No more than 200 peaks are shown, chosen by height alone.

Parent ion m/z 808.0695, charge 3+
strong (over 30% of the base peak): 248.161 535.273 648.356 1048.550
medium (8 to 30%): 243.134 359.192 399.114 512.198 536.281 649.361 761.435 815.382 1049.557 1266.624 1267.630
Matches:
#1 EGDDLLATLEVSMTDAILGTETK - very likely
Modifications: none | Formula: C102H172N24O41S | Theoretical neutral mass: 2421.1833 Da | Mass error: +1.4 ppm | Share of listed intensity explained: 100% | Backbone bonds with an ion: 7 of 22 | Residues whose order the peaks leave open: E1-T8, L9-V11, S12-M13, T14-A16, G19-E21, T22-K23
Assigned peaks: 243.134 (internal LE) | 248.161 (y2) | 359.192 (y3-H2O) | 399.114 (b4-H2O) | 512.198 (b5-H2O) | 535.273 (y5) | 536.281 (y5 13C) | 648.356 (y6) | 649.361 (y6 13C) | 761.435 (y7) | 815.382 (b8) | 1048.550 (y10) | 1049.557 (y10 13C) | 1266.624 (y12) | 1267.630 (y12 13C)

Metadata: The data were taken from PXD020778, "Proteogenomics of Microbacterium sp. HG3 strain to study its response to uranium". Species sampled: Microbacterium sp. Experimental condition: strain: HG3. The enzyme used for digestion was trypsin. The experiment used Q Exactive HF as its mass spectrometer.